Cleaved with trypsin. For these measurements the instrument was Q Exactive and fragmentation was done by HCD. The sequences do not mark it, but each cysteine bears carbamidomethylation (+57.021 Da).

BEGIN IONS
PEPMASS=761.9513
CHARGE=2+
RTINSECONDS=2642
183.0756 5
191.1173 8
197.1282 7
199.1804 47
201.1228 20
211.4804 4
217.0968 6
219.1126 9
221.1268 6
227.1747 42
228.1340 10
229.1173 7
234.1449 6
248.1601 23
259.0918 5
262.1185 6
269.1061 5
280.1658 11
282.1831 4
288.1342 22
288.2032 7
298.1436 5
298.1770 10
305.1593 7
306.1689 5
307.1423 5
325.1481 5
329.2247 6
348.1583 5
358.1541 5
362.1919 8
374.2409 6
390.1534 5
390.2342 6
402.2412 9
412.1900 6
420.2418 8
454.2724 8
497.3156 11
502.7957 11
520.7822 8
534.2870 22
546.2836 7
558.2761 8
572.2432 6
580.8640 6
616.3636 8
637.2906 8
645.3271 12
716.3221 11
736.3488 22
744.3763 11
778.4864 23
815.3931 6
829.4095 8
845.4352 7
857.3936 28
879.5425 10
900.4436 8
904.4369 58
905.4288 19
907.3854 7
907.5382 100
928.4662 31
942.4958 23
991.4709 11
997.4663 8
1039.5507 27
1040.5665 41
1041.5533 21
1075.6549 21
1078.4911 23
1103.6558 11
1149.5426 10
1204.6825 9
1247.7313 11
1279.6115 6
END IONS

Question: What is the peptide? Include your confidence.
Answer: {"LNLRPALEPVTATK": "99%"}

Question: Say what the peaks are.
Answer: 248.16: y2, 420.24: y4, 616.36: y6, 228.13: b2, 497.32: b4, 778.49: b7, 907.54: b8, 454.27: b8(2+), 502.80: b9(2+), 1103.66: b10, 1204.68: b11, 402.24: y4-H2O, 879.54: a8, 1075.65: a10, 280.17: int(PVT-H2O), 298.18: int(PVT)

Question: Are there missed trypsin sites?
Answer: There are none.